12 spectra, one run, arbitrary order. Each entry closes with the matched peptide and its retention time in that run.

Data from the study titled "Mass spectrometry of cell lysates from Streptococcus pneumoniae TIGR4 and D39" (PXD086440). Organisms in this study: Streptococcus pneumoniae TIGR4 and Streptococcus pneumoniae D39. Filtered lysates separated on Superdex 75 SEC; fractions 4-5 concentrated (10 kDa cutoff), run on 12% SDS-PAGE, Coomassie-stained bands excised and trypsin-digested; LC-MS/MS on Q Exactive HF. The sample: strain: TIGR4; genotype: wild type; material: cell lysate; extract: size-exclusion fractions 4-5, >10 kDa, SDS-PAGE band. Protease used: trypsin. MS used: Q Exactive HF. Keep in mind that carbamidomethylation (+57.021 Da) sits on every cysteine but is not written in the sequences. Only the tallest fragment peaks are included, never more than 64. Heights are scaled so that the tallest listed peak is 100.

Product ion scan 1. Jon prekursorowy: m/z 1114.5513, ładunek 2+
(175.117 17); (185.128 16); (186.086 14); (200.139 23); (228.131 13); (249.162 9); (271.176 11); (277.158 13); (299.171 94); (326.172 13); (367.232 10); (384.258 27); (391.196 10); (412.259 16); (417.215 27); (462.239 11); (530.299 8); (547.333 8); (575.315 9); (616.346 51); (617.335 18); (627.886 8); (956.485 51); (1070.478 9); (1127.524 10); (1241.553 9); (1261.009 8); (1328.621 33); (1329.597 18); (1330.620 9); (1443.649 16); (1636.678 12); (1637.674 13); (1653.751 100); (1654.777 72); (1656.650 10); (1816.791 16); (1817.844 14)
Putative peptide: IANIYPLDSNGNPQDAQLER
Estimated confidence: 99%
Fragment matches: 175.117 (y1), 185.128 (b2), 186.086 (int AN), 271.176 (a3), 299.171 (b3), 326.172 (int PLD), 384.258 (a4), 391.196 (int NIY), 412.259 (b4), 575.315 (b5), 616.346 (y5), 956.485 (y8), 1127.524 (y10), 1328.621 (y12), 1443.649 (y13), 1653.751 (y15)
Recorded at 65.6 min

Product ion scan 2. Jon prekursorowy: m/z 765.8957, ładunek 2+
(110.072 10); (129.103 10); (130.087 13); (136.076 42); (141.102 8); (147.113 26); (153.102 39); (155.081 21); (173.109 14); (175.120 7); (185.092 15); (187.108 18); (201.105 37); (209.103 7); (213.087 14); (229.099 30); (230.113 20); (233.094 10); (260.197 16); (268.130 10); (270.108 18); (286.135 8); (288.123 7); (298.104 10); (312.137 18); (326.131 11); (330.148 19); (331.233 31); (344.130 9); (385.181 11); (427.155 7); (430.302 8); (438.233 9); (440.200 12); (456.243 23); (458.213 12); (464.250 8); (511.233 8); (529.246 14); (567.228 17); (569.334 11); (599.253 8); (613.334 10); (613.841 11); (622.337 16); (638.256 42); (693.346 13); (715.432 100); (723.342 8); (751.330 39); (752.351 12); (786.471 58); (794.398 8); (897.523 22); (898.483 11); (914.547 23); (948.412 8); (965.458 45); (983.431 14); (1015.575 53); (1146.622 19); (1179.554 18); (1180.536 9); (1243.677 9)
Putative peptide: ATDPMTQAPSTVALK
Estimated confidence: 99%
Fragment matches: 129.103 (y1-18), 130.087 (y1-17), 147.113 (y1), 155.081 (b2-18), 260.197 (y2), 270.108 (b3-18), 288.123 (b3), 312.137 (int PMT-18), 330.148 (int PMT), 331.233 (y3), 344.130 (int DPM), 430.302 (y4), 456.243 (int PSTVA), 529.246 (int PMTQA), 599.253 (b6-18), 613.334 (y12-18^2), 613.841 (y12-18^2 isotope), 622.337 (y12^2), 715.432 (y7), 786.471 (y8), 1015.575 (y10), 1146.622 (y11), 1243.677 (y12)
Probably mixed in: HADQDAIYSIDVGNTTQTSTR, 3+, precursor 765.03. Ions: 175.120 (y1), 209.103 (b2), 638.256 (b6), 794.398 (y7), 965.458 (y9), 1179.554 (y11)
Recorded at 55.3 min

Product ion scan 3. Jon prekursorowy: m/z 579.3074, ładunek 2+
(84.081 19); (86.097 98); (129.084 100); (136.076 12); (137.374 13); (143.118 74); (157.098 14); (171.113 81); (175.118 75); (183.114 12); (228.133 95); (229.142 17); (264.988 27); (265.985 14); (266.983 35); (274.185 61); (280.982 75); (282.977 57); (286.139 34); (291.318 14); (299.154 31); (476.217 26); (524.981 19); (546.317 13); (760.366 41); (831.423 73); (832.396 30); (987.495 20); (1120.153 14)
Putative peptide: VAGVAGNLWDR
Estimated confidence: 99%
Fragment matches: 86.097 (imm. L/I), 143.118 (a2), 157.098 (int GV), 171.113 (b2), 175.118 (y1), 228.133 (b3), 476.217 (y3), 760.366 (y6), 831.423 (y7), 987.495 (y9)
Recorded at 60.2 min

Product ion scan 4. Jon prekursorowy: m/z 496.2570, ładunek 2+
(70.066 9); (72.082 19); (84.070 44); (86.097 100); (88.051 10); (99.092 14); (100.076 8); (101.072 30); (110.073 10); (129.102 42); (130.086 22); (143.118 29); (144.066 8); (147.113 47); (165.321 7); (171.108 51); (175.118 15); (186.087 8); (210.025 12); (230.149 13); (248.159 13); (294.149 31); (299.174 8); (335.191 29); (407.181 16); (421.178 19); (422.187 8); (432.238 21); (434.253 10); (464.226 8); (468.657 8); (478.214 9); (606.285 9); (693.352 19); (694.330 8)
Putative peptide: LGQSGDVSTK
Estimated confidence: 99%
Fragment matches: 72.082 (imm. V), 86.097 (imm. L/I), 101.072 (imm. Q), 129.102 (y1-18), 130.086 (y1-17), 143.118 (a2), 147.113 (y1), 186.087 (int GQ), 230.149 (y2-18), 248.159 (y2), 299.174 (b3), 335.191 (y3), 434.253 (y4), 693.352 (y7)
Recorded at 16.6 min

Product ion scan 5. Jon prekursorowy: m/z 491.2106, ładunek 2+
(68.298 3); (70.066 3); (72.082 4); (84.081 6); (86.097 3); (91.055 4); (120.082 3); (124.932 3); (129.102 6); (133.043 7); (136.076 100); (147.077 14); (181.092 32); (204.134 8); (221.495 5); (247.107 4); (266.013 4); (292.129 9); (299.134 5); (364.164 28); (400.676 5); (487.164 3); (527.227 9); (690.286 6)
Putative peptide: YQYYCGK
Estimated confidence: 99%
Fragment matches: 84.081 (imm. K-17), 129.102 (y1-18), 133.043 (imm. C(cam)), 136.076 (imm. Y), 204.134 (y2), 292.129 (b2), 364.164 (y3), 487.164 (int YYC), 527.227 (y4), 690.286 (y5)
Recorded at 22.7 min

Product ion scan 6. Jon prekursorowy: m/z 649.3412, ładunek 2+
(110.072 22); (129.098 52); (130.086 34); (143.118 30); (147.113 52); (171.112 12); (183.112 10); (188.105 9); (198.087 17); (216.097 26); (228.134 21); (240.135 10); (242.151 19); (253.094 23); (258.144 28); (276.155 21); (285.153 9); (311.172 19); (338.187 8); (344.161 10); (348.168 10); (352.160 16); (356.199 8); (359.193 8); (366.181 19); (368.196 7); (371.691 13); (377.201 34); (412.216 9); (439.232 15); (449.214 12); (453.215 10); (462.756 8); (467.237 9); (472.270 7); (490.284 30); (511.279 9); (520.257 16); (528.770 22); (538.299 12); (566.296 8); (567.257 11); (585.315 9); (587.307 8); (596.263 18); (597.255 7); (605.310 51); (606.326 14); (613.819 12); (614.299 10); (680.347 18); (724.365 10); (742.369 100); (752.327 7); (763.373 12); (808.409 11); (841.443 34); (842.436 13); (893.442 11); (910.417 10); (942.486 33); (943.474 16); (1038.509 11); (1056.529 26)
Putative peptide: AGINTVHDLTEK
Estimated confidence: 99%
Fragment matches: 110.072 (imm. H), 130.086 (y1-17), 143.118 (int GI-28), 147.113 (y1), 171.112 (int GI), 198.087 (int NT-18), 216.097 (int NT), 228.134 (int IN), 242.151 (b3), 253.094 (int HD), 258.144 (y2-18), 276.155 (y2), 285.153 (int GIN), 338.187 (b4-18), 352.160 (int VHD), 356.199 (b4), 359.193 (y3-18), 371.691 (y6^2), 377.201 (y3), 412.216 (y7-18^2), 439.232 (b5-18), 472.270 (y4-18), 490.284 (y4), 520.257 (y9-17^2), 528.770 (y9^2), 538.299 (b6-18), 585.315 (y10^2), 587.307 (y5-18), 605.310 (y5), 613.819 (y11^2), 724.365 (y6-18), 742.369 (y6), 808.409 (b8), 841.443 (y7), 942.486 (y8), 1038.509 (y9-18), 1056.529 (y9)
Recorded at 51.6 min

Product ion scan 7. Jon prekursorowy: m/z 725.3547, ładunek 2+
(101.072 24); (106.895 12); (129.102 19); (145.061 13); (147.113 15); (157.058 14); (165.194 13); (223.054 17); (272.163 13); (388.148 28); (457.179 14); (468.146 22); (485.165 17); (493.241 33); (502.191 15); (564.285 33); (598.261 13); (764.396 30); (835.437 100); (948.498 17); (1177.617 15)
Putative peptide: SGQDNIASLANTMK
Estimated confidence: 99%
Fragment matches: 101.072 (imm. Q), 129.102 (y1-18), 145.061 (b2), 147.113 (y1), 272.163 (int IAS), 388.148 (b4), 485.165 (b5-17), 493.241 (y4), 502.191 (b5), 564.285 (y5), 764.396 (y7), 835.437 (y8)
Recorded at 61.9 min

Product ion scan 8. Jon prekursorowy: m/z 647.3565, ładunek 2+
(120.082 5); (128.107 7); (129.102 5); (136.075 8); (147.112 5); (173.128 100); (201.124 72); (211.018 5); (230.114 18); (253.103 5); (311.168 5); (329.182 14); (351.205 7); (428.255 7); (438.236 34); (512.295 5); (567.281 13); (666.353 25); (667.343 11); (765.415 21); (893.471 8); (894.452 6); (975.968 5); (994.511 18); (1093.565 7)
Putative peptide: SIVTQVVESGFK
Estimated confidence: 99%
Fragment matches: 120.082 (imm. F), 129.102 (y1-18), 147.112 (y1), 173.128 (a2), 201.124 (b2), 230.114 (int TQ), 329.182 (int VTQ), 351.205 (y3), 438.236 (y4), 567.281 (y5), 666.353 (y6), 765.415 (y7), 893.471 (y8), 994.511 (y9)
Recorded at 74.9 min

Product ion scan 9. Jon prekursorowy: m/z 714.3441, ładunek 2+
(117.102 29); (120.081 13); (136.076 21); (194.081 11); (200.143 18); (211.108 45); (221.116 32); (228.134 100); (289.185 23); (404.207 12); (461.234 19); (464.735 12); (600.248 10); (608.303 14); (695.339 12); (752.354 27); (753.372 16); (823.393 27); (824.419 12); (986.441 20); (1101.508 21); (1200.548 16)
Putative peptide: VQVDYAGSFGDAAK
Estimated confidence: 99%
Fragment matches: 120.081 (imm. F), 136.076 (imm. Y), 211.108 (b2-17), 228.134 (b2), 289.185 (y3), 404.207 (y4), 461.234 (y5), 608.303 (y6), 695.339 (y7), 752.354 (y8), 823.393 (y9), 986.441 (y10), 1200.548 (y12)
Recorded at 58.8 min

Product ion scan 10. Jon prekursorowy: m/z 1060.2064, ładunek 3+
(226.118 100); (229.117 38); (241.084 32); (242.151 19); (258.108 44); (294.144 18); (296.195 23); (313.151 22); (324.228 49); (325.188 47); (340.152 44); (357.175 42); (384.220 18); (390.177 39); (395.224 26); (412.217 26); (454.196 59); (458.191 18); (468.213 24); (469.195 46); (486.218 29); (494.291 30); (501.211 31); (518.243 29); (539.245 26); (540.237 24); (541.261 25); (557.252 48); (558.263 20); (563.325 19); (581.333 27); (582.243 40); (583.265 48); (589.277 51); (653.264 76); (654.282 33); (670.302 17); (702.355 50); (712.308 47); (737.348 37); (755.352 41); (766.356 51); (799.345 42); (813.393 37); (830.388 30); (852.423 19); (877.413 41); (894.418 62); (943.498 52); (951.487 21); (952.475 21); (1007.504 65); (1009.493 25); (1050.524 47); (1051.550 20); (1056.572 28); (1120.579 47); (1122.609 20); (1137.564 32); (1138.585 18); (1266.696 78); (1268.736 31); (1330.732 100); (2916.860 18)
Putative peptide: QEVEAPTPVVSPQVEEEPLLIQLAQCM[+15.9949]K
Estimated confidence: 99%
Fragment matches: 226.118 (int PQ), 229.117 (int EV), 241.084 (b2-17), 242.151 (int IQ), 258.108 (b2), 294.144 (y2), 296.195 (int PVV), 313.151 (int SPQ), 324.228 (int PLL), 325.188 (int PQV), 340.152 (b3-17), 357.175 (b3), 390.177 (y3-64), 412.217 (int VSPQ), 468.213 (b4-18), 469.195 (b4-17), 486.218 (b4), 539.245 (b5-18), 540.237 (b5-17), 557.252 (b5), 582.243 (y4), 589.277 (y5-64), 653.264 (y5), 702.355 (y6-64), 712.308 (int PQVEEE), 737.348 (b7-18), 755.352 (b7), 766.356 (y6), 852.423 (b8), 894.418 (y7), 943.498 (y8-64), 951.487 (b9), 1007.504 (y8), 1120.579 (y9), 1137.564 (b11), 1330.732 (y11)
Recorded at 85.1 min

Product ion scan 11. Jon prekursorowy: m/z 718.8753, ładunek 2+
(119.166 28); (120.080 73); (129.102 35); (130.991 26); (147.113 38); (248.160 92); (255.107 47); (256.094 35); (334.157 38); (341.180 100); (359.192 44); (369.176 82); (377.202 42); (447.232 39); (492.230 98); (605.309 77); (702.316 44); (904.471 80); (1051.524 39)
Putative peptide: QGSLFWLLDETK
Estimated confidence: 99%
Fragment matches: 120.080 (imm. F), 129.102 (y1-18), 147.113 (y1), 248.160 (y2), 255.107 (b3-18), 256.094 (b3-17), 334.157 (int FW), 359.192 (y3-18), 369.176 (b4-17), 377.202 (y3), 492.230 (y4), 605.309 (y5), 702.316 (b6-17), 904.471 (y7)
Recorded at 88.1 min

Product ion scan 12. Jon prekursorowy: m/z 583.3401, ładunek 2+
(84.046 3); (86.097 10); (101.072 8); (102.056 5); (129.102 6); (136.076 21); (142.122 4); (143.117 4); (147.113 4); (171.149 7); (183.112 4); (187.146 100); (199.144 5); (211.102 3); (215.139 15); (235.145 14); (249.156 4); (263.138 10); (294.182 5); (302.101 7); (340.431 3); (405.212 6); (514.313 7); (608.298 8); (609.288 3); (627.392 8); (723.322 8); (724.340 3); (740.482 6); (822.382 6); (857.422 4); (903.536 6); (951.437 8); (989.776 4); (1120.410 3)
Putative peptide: VYYLLNKPR
Estimated confidence: 99%
Fragment matches: 86.097 (imm. L/I), 136.076 (imm. Y), 235.145 (a2), 263.138 (b2), 514.313 (y4), 627.392 (y5), 740.482 (y6), 903.536 (y7)
Recorded at 56.5 min